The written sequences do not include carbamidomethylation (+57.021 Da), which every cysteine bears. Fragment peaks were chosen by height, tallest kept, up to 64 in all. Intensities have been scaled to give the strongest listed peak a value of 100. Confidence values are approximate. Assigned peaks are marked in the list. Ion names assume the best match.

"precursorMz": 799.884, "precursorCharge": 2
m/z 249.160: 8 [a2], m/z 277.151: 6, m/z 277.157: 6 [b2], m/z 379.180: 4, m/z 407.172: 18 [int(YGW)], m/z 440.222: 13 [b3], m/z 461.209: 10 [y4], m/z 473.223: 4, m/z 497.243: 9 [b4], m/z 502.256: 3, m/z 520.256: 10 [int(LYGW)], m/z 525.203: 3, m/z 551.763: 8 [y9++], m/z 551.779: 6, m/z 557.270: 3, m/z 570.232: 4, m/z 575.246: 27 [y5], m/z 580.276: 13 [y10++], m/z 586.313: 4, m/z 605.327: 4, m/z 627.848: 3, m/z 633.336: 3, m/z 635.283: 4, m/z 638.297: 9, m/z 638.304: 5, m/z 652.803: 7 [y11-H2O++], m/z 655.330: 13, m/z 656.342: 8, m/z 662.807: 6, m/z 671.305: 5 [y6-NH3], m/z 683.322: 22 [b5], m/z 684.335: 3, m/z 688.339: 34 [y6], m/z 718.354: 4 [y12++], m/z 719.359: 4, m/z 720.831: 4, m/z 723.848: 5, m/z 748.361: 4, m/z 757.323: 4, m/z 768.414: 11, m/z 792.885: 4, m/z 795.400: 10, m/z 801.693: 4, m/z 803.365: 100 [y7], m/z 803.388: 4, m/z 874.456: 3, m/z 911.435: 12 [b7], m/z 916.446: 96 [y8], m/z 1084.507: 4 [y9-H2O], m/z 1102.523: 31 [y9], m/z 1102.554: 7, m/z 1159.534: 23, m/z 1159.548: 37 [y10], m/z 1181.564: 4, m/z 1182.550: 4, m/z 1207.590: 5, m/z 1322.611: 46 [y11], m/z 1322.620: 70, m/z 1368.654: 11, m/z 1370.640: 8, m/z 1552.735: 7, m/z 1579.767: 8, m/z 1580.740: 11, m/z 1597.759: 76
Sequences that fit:
- YLYGWIDLNNDGR 50%
- YLYGWLDLNNDGR 50%

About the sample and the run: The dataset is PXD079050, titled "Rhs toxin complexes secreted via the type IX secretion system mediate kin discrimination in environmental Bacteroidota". organism=Chryseobacterium nematophagum. For digestion, trypsin was used. Instrument | timsTOF HT.